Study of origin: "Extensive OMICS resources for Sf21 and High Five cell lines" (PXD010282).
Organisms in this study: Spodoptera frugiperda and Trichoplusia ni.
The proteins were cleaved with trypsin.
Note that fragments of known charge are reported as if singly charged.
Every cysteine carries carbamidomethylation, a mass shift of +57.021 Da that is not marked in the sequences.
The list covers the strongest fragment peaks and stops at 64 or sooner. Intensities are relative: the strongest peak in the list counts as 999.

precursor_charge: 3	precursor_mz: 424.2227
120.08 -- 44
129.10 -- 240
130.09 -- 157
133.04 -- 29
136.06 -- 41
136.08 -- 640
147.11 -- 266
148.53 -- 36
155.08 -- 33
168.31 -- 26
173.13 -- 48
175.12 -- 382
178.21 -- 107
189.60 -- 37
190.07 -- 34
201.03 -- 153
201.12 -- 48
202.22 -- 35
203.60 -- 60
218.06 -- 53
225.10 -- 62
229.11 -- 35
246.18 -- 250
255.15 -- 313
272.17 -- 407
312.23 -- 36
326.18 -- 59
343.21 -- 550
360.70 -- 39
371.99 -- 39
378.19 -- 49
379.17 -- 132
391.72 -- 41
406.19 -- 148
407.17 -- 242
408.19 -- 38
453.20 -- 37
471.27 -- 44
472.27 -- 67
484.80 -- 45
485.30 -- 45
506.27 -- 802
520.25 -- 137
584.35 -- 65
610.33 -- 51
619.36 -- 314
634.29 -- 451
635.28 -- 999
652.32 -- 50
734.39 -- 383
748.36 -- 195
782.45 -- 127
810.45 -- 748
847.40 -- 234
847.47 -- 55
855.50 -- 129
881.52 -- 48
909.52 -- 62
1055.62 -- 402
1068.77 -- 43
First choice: QASHLDLYAPR
Certainty: 0.99
Could also be: none close
Modified residues: none | Chemical formula: C56H87N17O17 | Theoretical neutral mass: 1269.6466 Da | Precursor error: -0.2 ppm | Intensity explained: 59% | Bonds covered: 7 of 10 | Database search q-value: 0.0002
Annotation:
120.08 -- 44 = n/a
129.10 -- 240 = n/a
130.09 -- 157 = n/a
133.04 -- 29 = n/a
136.06 -- 41 = n/a
136.08 -- 640 = Y immonium
147.11 -- 266 = n/a
148.53 -- 36 = n/a
155.08 -- 33 = n/a
168.31 -- 26 = n/a
173.13 -- 48 = n/a
175.12 -- 382 = y1
178.21 -- 107 = n/a
189.60 -- 37 = n/a
190.07 -- 34 = n/a
201.03 -- 153 = n/a
201.12 -- 48 = n/a
202.22 -- 35 = n/a
203.60 -- 60 = b4-18^2
218.06 -- 53 = n/a
225.10 -- 62 = SH internal
229.11 -- 35 = n/a
246.18 -- 250 = n/a
255.15 -- 313 = y2-17
272.17 -- 407 = y2
312.23 -- 36 = n/a
326.18 -- 59 = y3-17
343.21 -- 550 = y3
360.70 -- 39 = n/a
371.99 -- 39 = n/a
378.19 -- 49 = n/a
379.17 -- 132 = n/a
391.72 -- 41 = n/a
406.19 -- 148 = b4-18
407.17 -- 242 = b4-17
408.19 -- 38 = n/a
453.20 -- 37 = n/a
471.27 -- 44 = n/a
472.27 -- 67 = n/a
484.80 -- 45 = n/a
485.30 -- 45 = n/a
506.27 -- 802 = y4
520.25 -- 137 = b5-17
584.35 -- 65 = n/a
610.33 -- 51 = n/a
619.36 -- 314 = y5
634.29 -- 451 = b6-18
635.28 -- 999 = b6-17
652.32 -- 50 = n/a
734.39 -- 383 = y6
748.36 -- 195 = b7-17
782.45 -- 127 = n/a
810.45 -- 748 = n/a
847.40 -- 234 = n/a
847.47 -- 55 = y7
855.50 -- 129 = n/a
881.52 -- 48 = n/a
909.52 -- 62 = n/a
1055.62 -- 402 = n/a
1068.77 -- 43 = n/a